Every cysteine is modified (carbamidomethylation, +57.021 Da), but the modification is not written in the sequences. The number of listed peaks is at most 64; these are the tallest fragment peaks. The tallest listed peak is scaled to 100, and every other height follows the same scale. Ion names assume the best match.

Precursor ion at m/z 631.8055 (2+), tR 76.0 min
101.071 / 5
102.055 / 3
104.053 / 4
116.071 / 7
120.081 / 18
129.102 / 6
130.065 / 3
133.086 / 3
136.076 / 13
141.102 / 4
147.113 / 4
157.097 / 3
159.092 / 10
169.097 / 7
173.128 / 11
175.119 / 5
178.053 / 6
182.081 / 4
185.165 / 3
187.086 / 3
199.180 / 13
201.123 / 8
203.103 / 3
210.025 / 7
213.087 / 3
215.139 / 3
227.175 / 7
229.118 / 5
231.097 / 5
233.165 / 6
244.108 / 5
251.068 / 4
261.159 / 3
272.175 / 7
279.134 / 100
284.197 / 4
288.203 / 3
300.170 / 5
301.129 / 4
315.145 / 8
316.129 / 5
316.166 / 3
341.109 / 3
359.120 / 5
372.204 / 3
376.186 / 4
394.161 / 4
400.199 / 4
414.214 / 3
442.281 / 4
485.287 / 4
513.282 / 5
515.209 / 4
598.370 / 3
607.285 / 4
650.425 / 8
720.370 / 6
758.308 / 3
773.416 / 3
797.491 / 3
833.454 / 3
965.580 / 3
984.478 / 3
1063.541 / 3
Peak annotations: y_2 (279.134); immonium Y (136.076); a_2 (199.180); immonium W (159.092); b_2 (227.175); int EGGD (359.120); int GWGV (400.199); y_1 (182.081); b_3 (284.197); int GWG (301.129); y_3 (394.161); b_10 (984.478); immonium E (102.055); int LGWG (414.214)
Best hit: ILGWGVEGGDPY
Posterior probability: 55%
Other contenders: none of these, probability 45%
Neutral mass: 1261.596 Da

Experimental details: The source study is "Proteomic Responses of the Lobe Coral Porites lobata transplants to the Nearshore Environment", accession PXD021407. The analysed material came from Porites lobata. Coral host S9 fraction in 6 M urea, centrifuged to remove zooxanthellae; reduced, alkylated, trypsin-digested; nanoLC C18 (5-35% acetonitrile, 90 min) on Q Exactive, top-20 DDA, triplicate injections, QC every 5th injection. Sample details: material: coral fragment; extract: host S9 post-mitochondrial protein fraction, tryptic digest. The sample was digested using trypsin. Mass spectrometer: Q Exactive. Fragmentation method: HCD.